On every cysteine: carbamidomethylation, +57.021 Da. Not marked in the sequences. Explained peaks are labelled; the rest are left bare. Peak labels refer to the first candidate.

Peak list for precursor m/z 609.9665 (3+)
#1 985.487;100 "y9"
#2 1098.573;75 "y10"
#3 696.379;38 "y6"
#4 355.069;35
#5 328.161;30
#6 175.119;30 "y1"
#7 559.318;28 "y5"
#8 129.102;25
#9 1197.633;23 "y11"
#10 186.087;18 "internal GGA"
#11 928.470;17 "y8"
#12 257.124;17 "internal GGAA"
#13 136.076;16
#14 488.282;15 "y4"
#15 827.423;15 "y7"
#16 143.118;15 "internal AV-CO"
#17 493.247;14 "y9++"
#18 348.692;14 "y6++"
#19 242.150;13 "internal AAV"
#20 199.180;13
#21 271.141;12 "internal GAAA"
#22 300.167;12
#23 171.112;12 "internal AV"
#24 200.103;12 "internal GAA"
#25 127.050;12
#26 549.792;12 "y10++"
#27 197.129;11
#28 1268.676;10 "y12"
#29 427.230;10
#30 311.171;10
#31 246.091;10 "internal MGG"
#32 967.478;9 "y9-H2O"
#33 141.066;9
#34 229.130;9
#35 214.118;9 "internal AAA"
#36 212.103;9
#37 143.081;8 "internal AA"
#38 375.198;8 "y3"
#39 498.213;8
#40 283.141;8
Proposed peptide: GDMGGAAAVIGTMHALAER [0.99]
Monoisotopic mass: 1826.8767 Da
Intensity explained: 71%
Bond coverage: 11 of 18
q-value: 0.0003
Protein: Probable cytosol aminopeptidase (pepA, A0A1I7NWD3)
Position in protein: 293-311
Precursor neutral mass: 1826.878 Da

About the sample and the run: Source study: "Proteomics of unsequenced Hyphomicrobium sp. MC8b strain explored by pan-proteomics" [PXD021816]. The sample analysed here came from Hyphomicrobium sp. MC8b. Experimental condition: strain: MC8b; material: cells; medium: mineral minimal medium; time: exponential phase; genome: PRJEB40967. Proteolytic enzyme: trypsin. Instrument: Q Exactive HF.